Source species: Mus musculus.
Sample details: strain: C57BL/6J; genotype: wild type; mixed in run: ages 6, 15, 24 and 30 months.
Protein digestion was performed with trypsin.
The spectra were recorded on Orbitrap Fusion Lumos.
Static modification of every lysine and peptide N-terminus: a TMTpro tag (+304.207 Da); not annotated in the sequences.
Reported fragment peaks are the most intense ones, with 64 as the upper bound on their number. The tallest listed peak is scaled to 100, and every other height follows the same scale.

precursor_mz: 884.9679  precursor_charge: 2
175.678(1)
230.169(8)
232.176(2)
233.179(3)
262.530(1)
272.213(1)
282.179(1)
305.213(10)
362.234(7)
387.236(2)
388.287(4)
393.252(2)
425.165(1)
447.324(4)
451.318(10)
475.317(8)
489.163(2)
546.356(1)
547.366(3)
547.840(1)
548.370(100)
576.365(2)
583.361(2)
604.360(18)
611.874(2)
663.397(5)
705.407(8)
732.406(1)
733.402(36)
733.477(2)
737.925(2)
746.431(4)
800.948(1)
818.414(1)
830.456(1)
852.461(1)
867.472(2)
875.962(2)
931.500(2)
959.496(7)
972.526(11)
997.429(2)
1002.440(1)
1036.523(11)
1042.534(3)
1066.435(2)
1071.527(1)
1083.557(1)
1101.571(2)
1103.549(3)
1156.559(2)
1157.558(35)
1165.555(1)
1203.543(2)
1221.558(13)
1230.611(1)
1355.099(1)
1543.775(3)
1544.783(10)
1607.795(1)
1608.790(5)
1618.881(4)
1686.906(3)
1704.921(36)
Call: GLEEPEM[Oxidation]DPK
Confidence: confident, 99%
Molecular formula: C64[13C]14H127N13[15N]4O26S | Share of listed intensity explained: 71% | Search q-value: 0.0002 | Protein match: Heterogeneous nuclear ribonucleoprotein U-like protein 2 (Hnrnpul2, Q00PI9) | Taxon: Mus musculus | Precursor neutral mass: 1767.921 Da | Order not shown by the fragments: none
Matched peaks:
175.678(1) (none)
230.169(8) (none)
232.176(2) (none)
233.179(3) (none)
262.530(1) (none)
272.213(1) (none)
282.179(1) (none)
305.213(10) (cleaved tag)
362.234(7) (b1+)
387.236(2) (none)
388.287(4) (none)
393.252(2) (none)
425.165(1) (none)
447.324(4) (a2+)
451.318(10) (y1+)
475.317(8) (b2+)
489.163(2) (internal PEM[Oxidation]D)
546.356(1) (none)
547.366(3) (none)
547.840(1) (none)
548.370(100) (y2+)
576.365(2) (a3+)
583.361(2) (none)
604.360(18) (b3+)
611.874(2) (none)
663.397(5) (y3+)
705.407(8) (a4+)
732.406(1) (none)
733.402(36) (b4+)
733.477(2) (none)
737.925(2) (none)
746.431(4) (y4-CH4SO+)
800.948(1) (none)
818.414(1) (none)
830.456(1) (b5+)
852.461(1) (none)
867.472(2) (none)
875.962(2) (parent-H2O++)
931.500(2) (a6+)
959.496(7) (b6+)
972.526(11) (y6-CH4SO+)
997.429(2) (none)
1002.440(1) (none)
1036.523(11) (y6+)
1042.534(3) (b7-CH4SO+)
1066.435(2) (none)
1071.527(1) (none)
1083.557(1) (none)
1101.571(2) (y7-CH4SO+)
1103.549(3) (none)
1156.559(2) (none)
1157.558(35) (b8-CH4SO+)
1165.555(1) (none)
1203.543(2) (b8-H2O+)
1221.558(13) (b8+)
1230.611(1) (y8-CH4SO+)
1355.099(1) (none)
1543.775(3) (none)
1544.783(10) (none)
1607.795(1) (none)
1608.790(5) (none)
1618.881(4) (none)
1686.906(3) (none)
1704.921(36) (none)